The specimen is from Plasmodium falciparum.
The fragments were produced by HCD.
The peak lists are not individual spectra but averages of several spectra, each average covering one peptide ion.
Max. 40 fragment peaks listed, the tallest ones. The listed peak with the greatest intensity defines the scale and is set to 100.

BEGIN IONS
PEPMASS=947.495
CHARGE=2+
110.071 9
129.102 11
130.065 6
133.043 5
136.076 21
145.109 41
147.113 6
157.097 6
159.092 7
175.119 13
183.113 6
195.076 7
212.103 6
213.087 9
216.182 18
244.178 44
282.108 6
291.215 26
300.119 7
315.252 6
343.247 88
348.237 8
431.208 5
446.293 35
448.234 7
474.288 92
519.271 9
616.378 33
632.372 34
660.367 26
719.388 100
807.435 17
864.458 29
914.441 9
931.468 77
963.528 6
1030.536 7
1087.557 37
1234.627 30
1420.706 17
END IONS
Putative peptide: [iTRAQ4plex]-VVMWFGVPDSLAC[Carbamidomethyl]IR
Confidence: very high
PTMs: an iTRAQ 4-plex tag on the N-terminus and carbamidomethylation on C13; Monoisotopic mass: 1892.9763 Da; Matched intensity: 86%; Bonds covered: 11 of 14; Residues whose order the peaks leave open: P8-D9, S10-L11, C13-I14
Identified fragments: int GV-CO at 129.102; Imm-C(cam) at 133.043; intact tag at 145.109; int GV at 157.097; Imm-W at 159.092; y1 at 175.119; int PD at 213.087; a1 at 216.182; b1 at 244.178; int PDS-H2O at 282.108; int PDS at 300.119; a2 at 315.252; b2 at 343.247; y3-NH3 at 431.208; a3 at 446.293; y3 at 448.234; b3 at 474.288; y4 at 519.271; a4 at 632.372; b4 at 660.367; y6 at 719.388; b5 at 807.435; b6 at 864.458; y8-NH3 at 914.441; y8 at 931.468; b7 at 963.528; y9 at 1030.536; y10 at 1087.557; y11 at 1234.627; y12 at 1420.706